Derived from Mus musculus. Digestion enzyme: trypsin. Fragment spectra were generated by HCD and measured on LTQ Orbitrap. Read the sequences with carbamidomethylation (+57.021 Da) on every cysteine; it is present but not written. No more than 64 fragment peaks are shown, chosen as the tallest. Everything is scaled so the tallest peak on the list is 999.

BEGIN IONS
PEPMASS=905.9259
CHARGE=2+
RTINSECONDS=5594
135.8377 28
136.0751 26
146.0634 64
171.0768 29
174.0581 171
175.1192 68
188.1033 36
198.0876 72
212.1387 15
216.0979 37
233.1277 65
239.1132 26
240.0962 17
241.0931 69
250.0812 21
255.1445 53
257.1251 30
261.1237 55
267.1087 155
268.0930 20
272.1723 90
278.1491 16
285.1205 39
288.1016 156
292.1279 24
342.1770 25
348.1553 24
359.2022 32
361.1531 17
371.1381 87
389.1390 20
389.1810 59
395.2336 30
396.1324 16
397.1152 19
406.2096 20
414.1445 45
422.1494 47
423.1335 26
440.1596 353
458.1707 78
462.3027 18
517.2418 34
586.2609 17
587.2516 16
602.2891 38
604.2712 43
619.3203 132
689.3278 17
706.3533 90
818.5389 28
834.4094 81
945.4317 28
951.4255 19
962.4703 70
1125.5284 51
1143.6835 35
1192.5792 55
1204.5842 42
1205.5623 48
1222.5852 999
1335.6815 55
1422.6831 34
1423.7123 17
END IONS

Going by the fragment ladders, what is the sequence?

For the precursor at m/z 905.9259 in charge state 2+, the neutral mass is 1809.837 Da.

y ions in order from the C-terminus, measured from water plus a proton (19.018):
y1 175.1192: +156.1014 = R
y2 272.1723: +97.0531 = P
y3 359.2022: +87.0299 = S
y5 619.3203: +260.1181 = perhaps L/I + M(+15.99), or P + Y (order unknown)
y6 706.3533: +87.0330 = S
y7 834.4094: +128.0561 = Q
y8 962.4703: +128.0609 = Q
y9 1125.5284: +163.0581 = Y
y10 1222.5852: +97.0568 = P
y11 1335.6815: +113.0963 = L/I
From the final y ion to the whole peptide (MH+): 475.16 = an unresolved gap

Start at 1.007 (a proton) and follow the b series from the N-terminus:
b1 174.0581: +173.0508 = M with the terminal +42.01
b2 288.1016: +114.0435 = N

Across the two ladders, b 288.1016 to the complement of y 1335.6815: 188.07 = perhaps G + M, or S + T (order unknown)

Reading, N- to C-terminus: (+42.01)-MN[188.07 Da]LPYQQS[260.1181 Da]SPR (unresolved stretches are given as masses). Read L as L or I.

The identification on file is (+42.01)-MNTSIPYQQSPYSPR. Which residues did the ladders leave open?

Gap 188.07 -> TS (188.080)
Gap 260.1181 -> PY (260.116)
The peptide's calculated mass is 1809.836 Da.

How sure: very strong, 99%
Fragment assignments:
- y1+ +R, 175.1192
- y2+ +P, 272.1723
- y3+ +S, 359.2022
- y5+ +PY, 619.3203
- y6+ +S, 706.3533
- y7+ +Q, 834.4094
- y8+ +Q, 962.4703
- y9+ +Y, 1125.5284
- y10+ +P, 1222.5852
- y11+ +I, 1335.6815
- b1+ +(+42.01)-M, 174.0581
- b2+ +N, 288.1016
- y2-NH3+, 255.1445
- y3-NH3+, 342.1770
- y5-NH3+, 602.2891
- y6-NH3+, 689.3278
- y10-H2O+, 1204.5842
- y10-NH3+, 1205.5623
- b3-H2O+, 371.1381
- b4-H2O+, 458.1707
- a1+, 146.0634
- a3+, 361.1531
- NT-CO internal, 188.1033
- NT-H2O internal, 198.0876
- NT internal, 216.0979
- PY-CO internal, 233.1277
- QQ internal, 257.1251
- PY internal, 261.1237
- YQ internal, 292.1279
- SPY internal, 348.1553
- PYQ internal, 389.1810
- PYQQ internal, 517.2418
- PYQQS internal, 604.2712
- immonium Y, 136.0751